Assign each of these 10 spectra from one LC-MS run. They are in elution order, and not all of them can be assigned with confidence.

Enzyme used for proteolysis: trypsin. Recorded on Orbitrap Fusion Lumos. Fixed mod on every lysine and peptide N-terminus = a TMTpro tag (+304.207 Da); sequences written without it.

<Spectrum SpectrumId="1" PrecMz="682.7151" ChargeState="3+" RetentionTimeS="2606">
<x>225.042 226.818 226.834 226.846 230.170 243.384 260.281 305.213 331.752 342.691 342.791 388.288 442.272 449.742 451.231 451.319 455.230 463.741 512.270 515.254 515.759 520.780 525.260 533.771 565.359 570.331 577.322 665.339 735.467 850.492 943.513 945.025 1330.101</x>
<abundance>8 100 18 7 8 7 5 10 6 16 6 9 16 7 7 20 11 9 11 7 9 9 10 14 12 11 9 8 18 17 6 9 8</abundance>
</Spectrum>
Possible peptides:
1) HQNQN[Deamidated]RIDGLNK | leaning
2) HQNQ[Deamidated]NRIDGLNK | doubtful
3) HQN[Deamidated]QNRIDGLNK | doubtful
Peak labels for the first candidate: 451.32: y1, 565.36: y2, 735.47: y4, 850.49: y5, 442.27: b1, 570.33: b2, 342.69: b3 2+, 455.23: b5-H2O 2+, 533.77: b6-NH3 2+, 305.21: intact tag

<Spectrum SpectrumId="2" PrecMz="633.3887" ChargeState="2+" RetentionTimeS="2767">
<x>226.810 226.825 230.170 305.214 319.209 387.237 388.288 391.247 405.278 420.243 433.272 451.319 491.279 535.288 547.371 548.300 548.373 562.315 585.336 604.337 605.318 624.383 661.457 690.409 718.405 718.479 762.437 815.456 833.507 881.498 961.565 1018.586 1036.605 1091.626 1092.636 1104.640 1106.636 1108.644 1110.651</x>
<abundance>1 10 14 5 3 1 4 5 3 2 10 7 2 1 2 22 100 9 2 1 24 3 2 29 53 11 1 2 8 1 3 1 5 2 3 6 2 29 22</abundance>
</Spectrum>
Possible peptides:
1) DAGGLPK | confident
Calculated mass: 1264.7636 Da
Intensity explained: 63%
Peak labels: 451.32: y1, 548.37: y2, 661.46: y3, 718.48: y4, 420.24: b1, 491.28: b2, 548.30: b3, 605.32: b4, 718.41: b5, 815.46: b6, 690.41: a5, 624.38: precursor-H2O 2+, 305.21: intact tag

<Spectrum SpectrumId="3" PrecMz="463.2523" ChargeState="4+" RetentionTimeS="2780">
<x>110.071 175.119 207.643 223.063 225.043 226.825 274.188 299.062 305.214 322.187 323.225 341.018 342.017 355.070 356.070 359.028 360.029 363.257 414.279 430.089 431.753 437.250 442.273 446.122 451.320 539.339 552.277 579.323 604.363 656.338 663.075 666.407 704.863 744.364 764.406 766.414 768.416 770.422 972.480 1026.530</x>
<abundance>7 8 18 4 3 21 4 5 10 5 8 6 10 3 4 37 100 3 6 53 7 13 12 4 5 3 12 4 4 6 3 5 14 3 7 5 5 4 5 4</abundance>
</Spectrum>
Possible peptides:
1) HPQ[Deamidated]RPYTLDYVR | confident
Calculated mass: 1848.9807 Da
Intensity explained: 23%
Peak labels: 175.12: y1, 274.19: y2, 437.25: y3, 552.28: y4, 766.41: y6, 1026.53: y8, 656.34: y10 2+, 704.86: y11 2+, 442.27: b1, 414.28: a1, 744.36: internal PQ[Deamidated]RPYT, 110.07: Imm-H, 305.21: intact tag

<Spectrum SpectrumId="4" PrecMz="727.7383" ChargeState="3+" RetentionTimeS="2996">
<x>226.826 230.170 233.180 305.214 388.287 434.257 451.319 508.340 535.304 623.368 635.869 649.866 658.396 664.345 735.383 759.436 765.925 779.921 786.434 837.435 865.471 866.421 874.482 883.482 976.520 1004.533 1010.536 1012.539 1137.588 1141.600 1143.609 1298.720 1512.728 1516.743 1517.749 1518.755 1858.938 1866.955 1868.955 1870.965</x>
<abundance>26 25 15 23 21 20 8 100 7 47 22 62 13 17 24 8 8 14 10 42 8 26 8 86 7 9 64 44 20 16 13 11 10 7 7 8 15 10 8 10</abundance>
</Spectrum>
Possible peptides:
1) ETEAMKPYN[Deamidated]GK | confident
Calculated mass: 2180.1969 Da
Intensity explained: 60%
Peak labels: 451.32: y1, 508.34: y2, 623.37: y3, 786.43: y4, 883.48: y5, 658.40: y6 2+, 759.44: y8 2+, 874.48: y10 2+, 434.26: b1, 535.30: b2, 664.35: b3, 735.38: b4, 866.42: b5, 1298.72: b6, 649.87: b6 2+, 779.92: b8 2+, 837.44: b9 2+, 865.47: y10-H2O 2+, 305.21: intact tag

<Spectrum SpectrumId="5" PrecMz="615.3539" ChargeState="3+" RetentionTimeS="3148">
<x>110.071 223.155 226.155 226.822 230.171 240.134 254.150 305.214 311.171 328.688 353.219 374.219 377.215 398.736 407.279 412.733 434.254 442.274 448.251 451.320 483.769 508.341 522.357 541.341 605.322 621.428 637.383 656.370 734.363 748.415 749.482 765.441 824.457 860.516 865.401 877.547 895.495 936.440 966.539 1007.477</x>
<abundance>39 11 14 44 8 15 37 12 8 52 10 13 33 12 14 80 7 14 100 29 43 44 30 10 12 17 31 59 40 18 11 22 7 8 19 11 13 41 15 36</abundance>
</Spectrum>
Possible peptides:
1) HVDPAAAIQQ[Deamidated]GK | confident
Calculated mass: 1843.0449 Da
Intensity explained: 62%
Peak labels: 451.32: y1, 508.34: y2, 637.38: y3, 765.44: y4, 442.27: b1, 541.34: b2, 656.37: b3, 328.69: b3 2+, 377.22: b4 2+, 824.46: b5, 412.73: b5 2+, 895.50: b6, 448.25: b6 2+, 966.54: b7, 483.77: b7 2+, 748.42: y4-NH3, 240.13: internal PAA, 311.17: internal PAAA, 110.07: Imm-H, 305.21: intact tag

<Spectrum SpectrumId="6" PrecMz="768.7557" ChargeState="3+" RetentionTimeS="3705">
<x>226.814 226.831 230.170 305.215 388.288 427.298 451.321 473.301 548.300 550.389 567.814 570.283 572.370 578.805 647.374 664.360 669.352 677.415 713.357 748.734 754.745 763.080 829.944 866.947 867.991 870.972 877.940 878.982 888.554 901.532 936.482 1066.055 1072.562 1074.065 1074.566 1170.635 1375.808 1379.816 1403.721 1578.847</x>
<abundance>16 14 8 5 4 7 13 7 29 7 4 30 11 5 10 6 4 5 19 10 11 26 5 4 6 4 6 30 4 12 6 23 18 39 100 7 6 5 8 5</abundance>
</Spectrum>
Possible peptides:
1) QDVPSFRPGDTVEVK with a sodium ion in place of a proton (+21.982 Da) (unlocalised) | fairly confident
Peak labels: 451.32: y1, 550.39: y2, 901.53: y5, 1170.64: y8, 878.98: y13 2+, 936.48: y14 2+, 548.30: b2, 647.37: b3, 567.81: b7 2+, 1403.72: b10, 877.94: b13 2+, 763.08: precursor-NH3 3+, 305.22: intact tag

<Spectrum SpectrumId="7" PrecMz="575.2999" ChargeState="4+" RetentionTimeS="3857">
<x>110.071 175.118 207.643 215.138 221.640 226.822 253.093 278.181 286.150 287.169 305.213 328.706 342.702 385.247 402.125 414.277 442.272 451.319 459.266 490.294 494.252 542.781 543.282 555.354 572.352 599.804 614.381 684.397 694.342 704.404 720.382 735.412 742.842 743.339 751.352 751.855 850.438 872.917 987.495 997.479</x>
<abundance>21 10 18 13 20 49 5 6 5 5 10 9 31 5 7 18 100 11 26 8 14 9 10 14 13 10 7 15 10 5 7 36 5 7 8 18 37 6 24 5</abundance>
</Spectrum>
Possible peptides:
1) HIEIN[Deamidated]GDNLHDYLGVQR | fairly confident
Calculated mass: 2297.1725 Da
Intensity explained: 73%
Peak labels: 175.12: y1, 459.27: y4, 572.35: y5, 735.41: y6, 850.44: y7, 987.50: y8, 494.25: y8 2+, 751.35: y13 2+, 442.27: b1, 221.64: b1 2+, 555.35: b2, 278.18: b2 2+, 684.40: b3, 342.70: b3 2+, 542.78: b7 2+, 599.80: b8 2+, 286.15: y2-NH3, 742.84: y13-NH3 2+, 414.28: a1, 253.09: internal HD, 402.13: internal N[Deamidated]GDN, 110.07: Imm-H, 305.21: intact tag, 543.28: b7 2+ isotope, 743.34: y13-NH3 2+ isotope

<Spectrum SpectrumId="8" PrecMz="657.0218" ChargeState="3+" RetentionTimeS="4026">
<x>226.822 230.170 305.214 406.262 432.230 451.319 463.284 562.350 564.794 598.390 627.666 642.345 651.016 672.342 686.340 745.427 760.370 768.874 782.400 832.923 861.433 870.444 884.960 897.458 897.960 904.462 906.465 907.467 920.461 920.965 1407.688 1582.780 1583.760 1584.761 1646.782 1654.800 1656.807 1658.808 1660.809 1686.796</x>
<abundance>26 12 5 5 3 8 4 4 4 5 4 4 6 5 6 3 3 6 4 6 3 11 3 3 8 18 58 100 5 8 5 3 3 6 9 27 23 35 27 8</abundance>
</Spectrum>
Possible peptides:
1) TGVSNTLENEFK and a sodium ion in place of a proton (+21.982 Da), position not fixed by the fragments | tentative
Peak labels: 451.32: y1, 598.39: y2, 1407.69: y9, 782.40: y11 2+, 406.26: b1, 463.28: b2, 562.35: b3, 651.02: precursor-H2O 3+, 305.21: intact tag

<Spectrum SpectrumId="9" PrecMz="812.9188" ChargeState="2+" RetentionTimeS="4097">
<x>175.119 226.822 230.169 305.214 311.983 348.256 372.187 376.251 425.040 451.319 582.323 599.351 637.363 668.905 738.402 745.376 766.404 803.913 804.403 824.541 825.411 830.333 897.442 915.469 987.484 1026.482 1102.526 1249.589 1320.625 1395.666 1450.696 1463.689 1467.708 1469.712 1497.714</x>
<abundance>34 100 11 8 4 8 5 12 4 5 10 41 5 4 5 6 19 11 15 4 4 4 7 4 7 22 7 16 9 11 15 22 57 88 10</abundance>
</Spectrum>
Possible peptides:
1) AFNEMQ[Deamidated]PIVDR | confident
Calculated mass: 1623.8251 Da
Intensity explained: 37%
Peak labels: 175.12: y1, 599.35: y5, 1102.53: y9, 1249.59: y10, 376.25: b1, 637.36: b3, 766.40: b4, 897.44: b5, 1026.48: b6, 372.19: y3-NH3, 582.32: y5-NH3, 348.26: a1, 803.91: precursor-H2O 2+, 804.40: precursor-NH3 2+, 305.21: intact tag

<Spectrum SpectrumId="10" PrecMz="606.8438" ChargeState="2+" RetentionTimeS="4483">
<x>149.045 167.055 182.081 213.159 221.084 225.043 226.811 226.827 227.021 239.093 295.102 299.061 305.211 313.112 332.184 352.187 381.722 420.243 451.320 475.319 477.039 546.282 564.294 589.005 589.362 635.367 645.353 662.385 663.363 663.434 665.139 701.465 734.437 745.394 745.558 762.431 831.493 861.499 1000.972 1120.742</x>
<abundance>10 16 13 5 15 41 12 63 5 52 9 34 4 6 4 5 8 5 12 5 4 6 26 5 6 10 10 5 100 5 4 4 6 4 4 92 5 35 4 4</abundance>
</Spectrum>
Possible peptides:
1) DGSVVVLGY | confident
Calculated mass: 1211.6722 Da
Intensity explained: 48%
Peak labels: 182.08: y1, 352.19: y3, 420.24: b1, 564.29: b3, 663.36: b4, 762.43: b5, 861.50: b6, 546.28: b3-H2O, 645.35: b4-H2O, 635.37: a4, 734.44: a5, 213.16: internal VL, 305.21: intact tag